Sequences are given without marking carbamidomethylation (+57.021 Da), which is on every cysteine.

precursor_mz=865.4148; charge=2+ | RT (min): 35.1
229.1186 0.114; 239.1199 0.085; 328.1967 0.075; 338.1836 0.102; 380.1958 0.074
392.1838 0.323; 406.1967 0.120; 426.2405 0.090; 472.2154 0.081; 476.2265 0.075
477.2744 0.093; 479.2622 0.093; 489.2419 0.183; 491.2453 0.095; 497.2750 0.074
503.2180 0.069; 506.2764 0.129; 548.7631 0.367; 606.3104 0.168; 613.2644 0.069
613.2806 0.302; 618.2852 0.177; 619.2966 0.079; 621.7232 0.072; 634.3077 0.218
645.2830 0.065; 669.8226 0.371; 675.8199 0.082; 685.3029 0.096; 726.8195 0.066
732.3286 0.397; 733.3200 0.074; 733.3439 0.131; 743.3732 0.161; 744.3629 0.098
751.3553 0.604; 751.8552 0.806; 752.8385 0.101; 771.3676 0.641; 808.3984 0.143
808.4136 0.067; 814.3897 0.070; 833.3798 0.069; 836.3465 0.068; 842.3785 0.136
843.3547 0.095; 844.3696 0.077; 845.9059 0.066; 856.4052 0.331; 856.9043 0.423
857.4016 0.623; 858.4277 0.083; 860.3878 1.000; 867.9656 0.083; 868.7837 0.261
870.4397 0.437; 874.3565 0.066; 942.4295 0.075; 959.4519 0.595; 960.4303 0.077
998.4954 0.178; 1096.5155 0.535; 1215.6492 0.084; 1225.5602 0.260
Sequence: DIYLEHVQNEGQER (prob. 0.99)
Modified residues: none
Elemental formula: C73H112N22O27
Calculated mass: 1728.8067 Da
Error: +4.8 ppm
Matched intensity: 77%
Bond coverage: 9 of 13
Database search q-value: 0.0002
Assigned peaks:
y4 489.2419
y5 618.2852
y6 732.3286
y7 860.3878
y8 959.4519
y9 1096.5155
y9^2 548.7631
y10 1225.5602
y10^2 613.2806
y11^2 669.8226
y12^2 751.3553
b2 229.1186
b3 392.1838
b5 634.3077
b6 771.3676
b7 870.4397
b8 998.4954
y4-NH3 472.2154
y7-H2O 842.3785
y7-NH3 843.3547
y8-NH3 942.4295
a5 606.3104
a6 743.3732
precursor-H2O^2 856.4052
precursor-NH3^2 856.9043
LEH internal 380.1958
YLE internal 406.1967
LEHV internal 479.2622
y12^2 M+1 751.8552
precursor-NH3^2 M+1 857.4016

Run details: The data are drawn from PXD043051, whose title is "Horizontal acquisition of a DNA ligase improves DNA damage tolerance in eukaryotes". Organism(s): Adineta vaga. Sample conditions: material: whole animal soluble protein extract. The proteins were cleaved with trypsin. Instrument = timsTOF Pro.